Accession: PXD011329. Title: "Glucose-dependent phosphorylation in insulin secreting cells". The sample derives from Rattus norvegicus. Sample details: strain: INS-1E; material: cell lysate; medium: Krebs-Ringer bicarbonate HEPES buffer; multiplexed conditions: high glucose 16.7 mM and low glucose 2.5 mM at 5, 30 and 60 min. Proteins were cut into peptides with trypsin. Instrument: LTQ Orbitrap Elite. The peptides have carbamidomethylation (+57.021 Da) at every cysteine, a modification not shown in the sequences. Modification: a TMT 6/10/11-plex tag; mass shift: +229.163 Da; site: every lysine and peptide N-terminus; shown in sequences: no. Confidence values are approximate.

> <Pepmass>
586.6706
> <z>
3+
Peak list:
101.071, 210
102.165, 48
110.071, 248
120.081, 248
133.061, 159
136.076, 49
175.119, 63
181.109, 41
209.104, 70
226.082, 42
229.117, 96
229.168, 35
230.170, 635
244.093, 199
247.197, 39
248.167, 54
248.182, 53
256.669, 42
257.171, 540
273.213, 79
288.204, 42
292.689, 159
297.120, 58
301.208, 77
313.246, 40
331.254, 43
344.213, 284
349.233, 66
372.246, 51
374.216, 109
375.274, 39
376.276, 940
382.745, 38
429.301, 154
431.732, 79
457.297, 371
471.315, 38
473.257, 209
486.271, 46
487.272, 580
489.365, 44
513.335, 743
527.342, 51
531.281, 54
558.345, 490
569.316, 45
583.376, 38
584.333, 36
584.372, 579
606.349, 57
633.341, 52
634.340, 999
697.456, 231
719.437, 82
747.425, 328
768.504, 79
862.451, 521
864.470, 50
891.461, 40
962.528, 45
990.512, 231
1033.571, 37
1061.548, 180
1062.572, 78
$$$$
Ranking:
1) AADFIDQALAHK, 99%
Monoisotopic mass: 1756.9878 Da
Error: +1.3 ppm
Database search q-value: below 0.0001
Protein match: Dual specificity protein phosphatase (Dusp3, A0ABK0LDS2)
Position in protein: 131-142
Protein's organism: Rattus norvegicus
Fragment assignments: 376.276 -> y1+, 513.335 -> y2+, 257.171 -> y2++, 584.372 -> y3+, 292.689 -> y3++, 697.456 -> y4+, 349.233 -> y4++, 301.208 -> b1+, 372.246 -> b2+, 487.272 -> b3+, 634.340 -> b4+, 747.425 -> b5+, 862.451 -> b6+, 990.512 -> b7+, 1061.548 -> b8+, 273.213 -> a1+, 606.349 -> a4+, 181.109 -> int. AH-CO, 209.104 -> int. AH, 229.117 -> int. ID, 244.093 -> int. DQ, 101.071 -> imm(Q), 110.071 -> imm(H), 120.081 -> imm(F), 230.170 -> whole tag